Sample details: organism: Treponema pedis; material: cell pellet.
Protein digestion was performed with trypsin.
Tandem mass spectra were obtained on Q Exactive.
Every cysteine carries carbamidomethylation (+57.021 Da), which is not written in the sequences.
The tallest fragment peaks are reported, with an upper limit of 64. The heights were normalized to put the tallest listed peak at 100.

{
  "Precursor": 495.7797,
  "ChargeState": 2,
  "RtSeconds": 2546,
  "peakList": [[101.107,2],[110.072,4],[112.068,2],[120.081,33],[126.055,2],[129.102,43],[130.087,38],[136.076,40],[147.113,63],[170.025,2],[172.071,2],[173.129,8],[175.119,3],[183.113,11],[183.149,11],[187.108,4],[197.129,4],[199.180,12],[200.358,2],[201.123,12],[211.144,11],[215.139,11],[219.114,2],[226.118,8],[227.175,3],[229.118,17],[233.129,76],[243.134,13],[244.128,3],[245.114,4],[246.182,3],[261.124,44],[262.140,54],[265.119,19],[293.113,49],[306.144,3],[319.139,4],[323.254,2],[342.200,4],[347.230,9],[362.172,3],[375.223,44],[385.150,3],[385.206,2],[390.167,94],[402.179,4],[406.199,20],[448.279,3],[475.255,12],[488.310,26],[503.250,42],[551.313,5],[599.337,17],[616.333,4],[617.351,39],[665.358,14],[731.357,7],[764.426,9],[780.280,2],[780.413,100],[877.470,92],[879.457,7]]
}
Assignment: IPYEILDK (secure)
PTMs: none; Calculated monoisotopic mass: 989.5433 Da; Share of listed intensity explained: 84%; Bond coverage: 7 of 7; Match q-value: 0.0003; Observed mass: 989.545 Da; Residues the ladder does not order: none
Fragment annotation:
101.107  immonium K
129.102  y1-H2O
130.087  y1-NH3
136.076  immonium Y
147.113  y1
183.149  a2
199.180  internal IL-CO
211.144  b2
215.139  internal EI-CO
227.175  internal IL
233.129  internal PY-CO
243.134  internal EI
244.128  y2-H2O
245.114  y2-NH3
261.124  internal PY
262.140  y2
265.119  internal YE-CO
293.113  internal YE
342.200  internal ILD
375.223  y3
390.167  internal PYE
406.199  internal YEI
475.255  a4
488.310  y4
503.250  b4
599.337  y5-H2O
616.333  b5
617.351  y5
731.357  internal PYEILD
780.413  y6
877.470  y7
Likely also present: LDVNGFTVK/2 at m/z 496.78, with b2 229.118, y2 246.182, y3 347.230, y6 665.358, y7 764.426, y8 879.457